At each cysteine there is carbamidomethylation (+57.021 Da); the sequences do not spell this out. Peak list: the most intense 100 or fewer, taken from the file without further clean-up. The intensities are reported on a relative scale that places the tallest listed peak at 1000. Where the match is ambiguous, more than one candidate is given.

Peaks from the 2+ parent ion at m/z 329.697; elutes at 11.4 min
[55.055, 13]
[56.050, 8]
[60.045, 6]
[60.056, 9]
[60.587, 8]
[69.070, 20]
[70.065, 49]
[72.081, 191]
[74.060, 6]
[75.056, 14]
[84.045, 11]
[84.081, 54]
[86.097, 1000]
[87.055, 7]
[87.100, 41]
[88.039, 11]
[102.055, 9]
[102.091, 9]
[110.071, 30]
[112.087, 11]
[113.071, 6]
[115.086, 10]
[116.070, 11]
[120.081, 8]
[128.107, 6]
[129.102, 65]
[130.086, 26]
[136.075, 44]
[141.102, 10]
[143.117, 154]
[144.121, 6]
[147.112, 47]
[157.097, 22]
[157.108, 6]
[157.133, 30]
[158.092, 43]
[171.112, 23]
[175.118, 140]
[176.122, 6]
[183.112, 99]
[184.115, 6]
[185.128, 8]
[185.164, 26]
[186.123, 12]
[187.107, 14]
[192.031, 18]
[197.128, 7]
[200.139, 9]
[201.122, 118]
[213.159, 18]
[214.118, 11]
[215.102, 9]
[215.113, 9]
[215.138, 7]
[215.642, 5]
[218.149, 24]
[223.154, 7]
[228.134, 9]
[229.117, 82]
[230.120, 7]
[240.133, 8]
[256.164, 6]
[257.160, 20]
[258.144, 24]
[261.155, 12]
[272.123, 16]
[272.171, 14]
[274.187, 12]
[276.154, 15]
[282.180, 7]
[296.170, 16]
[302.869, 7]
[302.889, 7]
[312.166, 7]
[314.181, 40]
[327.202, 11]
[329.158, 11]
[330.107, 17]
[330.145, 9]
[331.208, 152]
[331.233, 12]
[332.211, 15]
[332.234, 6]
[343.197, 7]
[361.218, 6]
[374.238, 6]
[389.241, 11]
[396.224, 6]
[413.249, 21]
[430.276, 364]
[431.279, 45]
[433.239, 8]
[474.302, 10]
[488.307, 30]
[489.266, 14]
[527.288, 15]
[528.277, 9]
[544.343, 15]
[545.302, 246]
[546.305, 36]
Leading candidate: LGGGLGGK (90%)
PTMs: none
Theoretical neutral mass: 657.3810 Da
Cleavages seen: 6 of 7
Protein: U11/U12 small nuclear ribonucleoprotein 35 kDa protein (Snrnp35, Q9D384)
Species: Mus musculus
Neutral mass: 657.379 Da
Residues the ladder does not order: none
What each peak is: 86.097 = Imm-L/I; 545.302 = y7; 143.117 = a2; 129.102 = y1-H2O; 84.081 = Imm-K-NH3; 147.112 = y1; 87.100 = Imm-L/I+i; 546.305 = y7+i; 130.086 = y1-NH3; 171.112 = b2; 187.107 = y2-NH3; 186.123 = y2-H2O; 261.155 = y3; 528.277 = y7-NH3; 228.134 = b3; 200.139 = a3; 144.121 = a2+i; 374.238 = y4

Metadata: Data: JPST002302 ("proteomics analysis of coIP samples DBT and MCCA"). Taxonomy: Mus musculus. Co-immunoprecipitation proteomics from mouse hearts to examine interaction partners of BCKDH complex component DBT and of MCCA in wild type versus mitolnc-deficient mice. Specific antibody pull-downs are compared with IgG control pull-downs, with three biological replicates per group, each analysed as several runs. Recorded for this sample: genotype: wild type; treatment: anti-MCCA antibody pull-down. The protease here was trypsin. Instrument: Q Exactive; fragmentation: HCD.